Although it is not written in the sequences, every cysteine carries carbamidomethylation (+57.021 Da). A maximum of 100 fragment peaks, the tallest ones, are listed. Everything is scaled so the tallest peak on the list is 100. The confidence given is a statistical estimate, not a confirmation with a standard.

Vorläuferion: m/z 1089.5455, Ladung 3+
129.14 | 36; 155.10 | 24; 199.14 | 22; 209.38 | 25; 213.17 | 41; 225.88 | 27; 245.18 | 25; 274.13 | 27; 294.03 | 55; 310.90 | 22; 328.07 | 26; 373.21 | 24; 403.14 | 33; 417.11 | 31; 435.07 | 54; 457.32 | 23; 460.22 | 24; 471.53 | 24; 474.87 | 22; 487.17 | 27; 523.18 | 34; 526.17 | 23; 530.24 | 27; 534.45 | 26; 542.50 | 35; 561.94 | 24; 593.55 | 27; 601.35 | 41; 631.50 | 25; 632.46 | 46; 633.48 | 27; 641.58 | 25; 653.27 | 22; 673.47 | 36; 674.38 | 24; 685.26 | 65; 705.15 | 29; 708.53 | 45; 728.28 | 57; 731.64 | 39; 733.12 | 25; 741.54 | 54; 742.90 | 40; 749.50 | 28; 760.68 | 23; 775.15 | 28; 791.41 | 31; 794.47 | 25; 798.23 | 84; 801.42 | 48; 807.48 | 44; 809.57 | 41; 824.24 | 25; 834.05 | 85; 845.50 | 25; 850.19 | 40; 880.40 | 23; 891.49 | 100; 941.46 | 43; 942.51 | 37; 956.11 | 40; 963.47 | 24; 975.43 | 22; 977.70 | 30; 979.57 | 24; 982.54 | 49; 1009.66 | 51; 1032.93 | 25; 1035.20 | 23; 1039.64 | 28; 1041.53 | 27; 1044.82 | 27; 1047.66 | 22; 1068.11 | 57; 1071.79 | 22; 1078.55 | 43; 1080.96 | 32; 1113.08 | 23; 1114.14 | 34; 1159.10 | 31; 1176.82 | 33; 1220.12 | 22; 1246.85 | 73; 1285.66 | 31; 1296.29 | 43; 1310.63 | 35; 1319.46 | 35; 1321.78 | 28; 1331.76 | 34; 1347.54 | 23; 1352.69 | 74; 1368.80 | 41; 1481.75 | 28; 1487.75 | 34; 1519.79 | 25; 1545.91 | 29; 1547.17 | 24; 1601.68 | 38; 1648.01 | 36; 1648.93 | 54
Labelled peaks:
294.03 → y2 +FK
1041.53 → y9
1285.66 → y11 +DE
1246.85 → y22^2+
1352.69 → y24^2+ +PD
435.07 → b4
775.15 → b7 +KPD
685.26 → b12^2+
798.23 → b14^2+ +II
834.05 → b15^2+ +A
891.49 → b16^2+ +D
941.46 → b17^2+ +V
742.90 → b20^3+ +TDE
417.11 → b4-H2O
Peptide call: YGVDKPDLRN[Deamidated]PLIIADVTDEFADDAVEFK, 60%
Neutral mass: 3265.615 Da

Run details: Sample origin: Methylorubrum extorquens PA1. Recorded for this sample: strain: PA1; material: bacterial cells. The digestion used trypsin. The fragmentation method was HCD, and the measurements were made on Orbitrap Fusion. Low-resolution MS/MS; allow 0.5 m/z on fragment masses.